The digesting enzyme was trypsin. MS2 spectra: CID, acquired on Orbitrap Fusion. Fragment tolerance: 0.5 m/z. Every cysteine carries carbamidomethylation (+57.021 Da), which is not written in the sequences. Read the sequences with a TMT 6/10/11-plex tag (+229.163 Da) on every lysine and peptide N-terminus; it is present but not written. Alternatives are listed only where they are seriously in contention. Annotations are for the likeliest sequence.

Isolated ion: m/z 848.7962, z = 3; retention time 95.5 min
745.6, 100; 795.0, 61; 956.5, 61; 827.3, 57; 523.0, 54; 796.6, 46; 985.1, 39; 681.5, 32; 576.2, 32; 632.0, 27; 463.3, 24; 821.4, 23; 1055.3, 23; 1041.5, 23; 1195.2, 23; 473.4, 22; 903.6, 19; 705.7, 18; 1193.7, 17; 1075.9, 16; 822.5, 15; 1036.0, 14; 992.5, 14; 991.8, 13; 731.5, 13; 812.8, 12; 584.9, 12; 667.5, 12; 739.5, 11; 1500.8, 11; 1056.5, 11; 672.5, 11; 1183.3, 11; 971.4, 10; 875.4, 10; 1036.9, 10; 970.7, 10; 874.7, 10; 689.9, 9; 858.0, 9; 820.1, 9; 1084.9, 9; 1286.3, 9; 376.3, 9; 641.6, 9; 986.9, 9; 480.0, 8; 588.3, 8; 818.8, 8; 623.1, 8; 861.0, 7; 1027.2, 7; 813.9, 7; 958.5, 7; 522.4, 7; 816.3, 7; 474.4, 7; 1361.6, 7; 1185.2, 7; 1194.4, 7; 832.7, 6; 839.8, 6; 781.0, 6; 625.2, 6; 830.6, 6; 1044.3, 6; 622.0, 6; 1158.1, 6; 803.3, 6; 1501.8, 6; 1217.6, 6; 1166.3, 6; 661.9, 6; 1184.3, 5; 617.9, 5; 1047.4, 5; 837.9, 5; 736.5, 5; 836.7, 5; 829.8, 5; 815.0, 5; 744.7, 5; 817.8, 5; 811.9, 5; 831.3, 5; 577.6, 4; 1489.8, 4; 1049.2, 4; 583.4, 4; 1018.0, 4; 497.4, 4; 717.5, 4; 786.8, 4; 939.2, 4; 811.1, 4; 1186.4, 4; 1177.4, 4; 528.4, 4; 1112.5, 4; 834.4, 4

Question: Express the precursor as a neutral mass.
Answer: Applying (m/z − 1.00728) × 3 yields 2543.367 Da.

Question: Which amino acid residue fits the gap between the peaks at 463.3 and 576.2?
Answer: With a residue mass of 113.1, leucine or isoleucine (L/I) matches the gap of 112.9.

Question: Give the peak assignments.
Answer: 376.3 is y1 +K | 463.3 is y2 +S | 576.2 is y3 +I | 739.5 is y4 +Y | 796.6 is y5 +G | 956.5 is y6 +C | 1500.8 is y11 | 523.0 is b6++ | 588.3 is b7++ +M | 632.0 is b8++ +S | 681.5 is b9++ +V | 1489.8 is b10 +Q | 795.0 is b11++ +V | 875.4 is b12++ +C | 903.6 is b13++ +G | 985.1 is b14++ +Y | 1041.5 is b15++ +I | 1084.9 is b16++ +S | 672.5 is b9-H2O++ | 717.5 is a3 | 745.6 is b3 or b10++ | 1501.8 is y11 M+1

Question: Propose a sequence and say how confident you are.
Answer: ASKPSDMSVQVCGYISK [firm]

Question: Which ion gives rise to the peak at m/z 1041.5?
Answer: For m/z 1041.5, the assignment is b15++: the first 15 residues (ASKPSDMSVQVCGYI), charge 2+.

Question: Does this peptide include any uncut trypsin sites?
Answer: Count: 0.

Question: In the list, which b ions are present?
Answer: b6, b7, b8, b9, b10, b11, b12, b13, b14, b15 and b16.

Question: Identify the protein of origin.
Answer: DnaJ homolog subfamily C member 13 (DNAJC13, O75165), residues 1463 to 1479.